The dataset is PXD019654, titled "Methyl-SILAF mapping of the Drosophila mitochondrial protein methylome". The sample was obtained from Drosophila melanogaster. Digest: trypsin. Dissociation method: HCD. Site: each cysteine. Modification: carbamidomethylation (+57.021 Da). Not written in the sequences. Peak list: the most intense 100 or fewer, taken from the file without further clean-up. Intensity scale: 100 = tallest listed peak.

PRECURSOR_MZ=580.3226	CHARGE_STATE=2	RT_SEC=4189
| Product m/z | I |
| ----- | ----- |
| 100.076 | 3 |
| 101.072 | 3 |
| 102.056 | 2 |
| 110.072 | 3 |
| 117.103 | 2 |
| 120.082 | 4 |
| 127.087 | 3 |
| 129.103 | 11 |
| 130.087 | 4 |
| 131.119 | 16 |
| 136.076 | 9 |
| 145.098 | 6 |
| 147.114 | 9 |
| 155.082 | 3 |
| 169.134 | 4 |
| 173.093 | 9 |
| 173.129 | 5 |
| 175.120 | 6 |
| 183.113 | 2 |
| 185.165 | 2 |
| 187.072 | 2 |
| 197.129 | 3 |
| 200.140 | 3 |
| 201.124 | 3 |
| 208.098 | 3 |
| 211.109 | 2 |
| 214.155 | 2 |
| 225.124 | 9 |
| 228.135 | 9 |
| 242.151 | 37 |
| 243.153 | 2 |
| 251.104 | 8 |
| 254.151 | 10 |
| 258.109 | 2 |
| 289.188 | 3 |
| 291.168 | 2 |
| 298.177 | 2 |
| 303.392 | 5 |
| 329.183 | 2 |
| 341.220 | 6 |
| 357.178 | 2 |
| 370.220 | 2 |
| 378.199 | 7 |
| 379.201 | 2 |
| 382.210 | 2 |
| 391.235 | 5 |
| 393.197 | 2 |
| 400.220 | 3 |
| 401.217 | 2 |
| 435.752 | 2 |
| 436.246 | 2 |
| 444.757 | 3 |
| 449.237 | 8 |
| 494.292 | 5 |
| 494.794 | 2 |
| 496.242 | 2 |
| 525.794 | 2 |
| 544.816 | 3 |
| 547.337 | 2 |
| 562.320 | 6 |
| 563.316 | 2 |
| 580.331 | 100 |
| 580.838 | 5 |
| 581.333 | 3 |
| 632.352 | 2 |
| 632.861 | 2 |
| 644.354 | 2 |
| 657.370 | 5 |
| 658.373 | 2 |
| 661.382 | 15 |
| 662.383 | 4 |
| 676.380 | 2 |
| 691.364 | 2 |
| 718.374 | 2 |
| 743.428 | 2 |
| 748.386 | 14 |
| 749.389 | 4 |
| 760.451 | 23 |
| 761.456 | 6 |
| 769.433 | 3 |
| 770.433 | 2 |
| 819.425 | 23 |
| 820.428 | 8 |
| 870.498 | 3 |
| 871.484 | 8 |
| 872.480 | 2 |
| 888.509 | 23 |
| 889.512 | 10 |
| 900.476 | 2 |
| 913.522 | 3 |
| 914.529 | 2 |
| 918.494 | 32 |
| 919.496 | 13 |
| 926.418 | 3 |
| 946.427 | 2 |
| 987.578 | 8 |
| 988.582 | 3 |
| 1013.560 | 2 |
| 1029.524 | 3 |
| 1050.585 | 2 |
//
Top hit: LQVAGEIASGSK
Probability correct: 0.99
Mods: none
Elemental formula: C49H86N14O18
Monoisotopic mass: 1158.6245 Da
Mass error: +5.3 ppm
Bond coverage: 9 of 11
Order not fixed by the main ion series: L1-Q2, G10-S11
Interpreted peaks: imm. Q (101.07) | imm. E (102.06) | y(1)-H2O (129.10) | y(1)-NH3 (130.09) | y(1) (147.11) | a(2) (214.16) | b(2)-NH3 (225.12) | int VAG (228.14) | b(2) (242.15) | b(2) 13C (243.15) | int AGE (258.11) | y(3) (291.17) | int IASG (329.18) | b(3) (341.22) | int VAGE (357.18) | y(4) (378.20) | y(4) 13C (379.20) | y(5) (449.24) | y(6) (562.32) | y(7) (691.36) | y(8) (748.39) | y(8) 13C (749.39) | y(9) (819.43) | y(9) 13C (820.43) | y(10)-H2O (900.48) | y(10) (918.49) | y(10) 13C (919.50) | y(11)-NH3 (1029.52)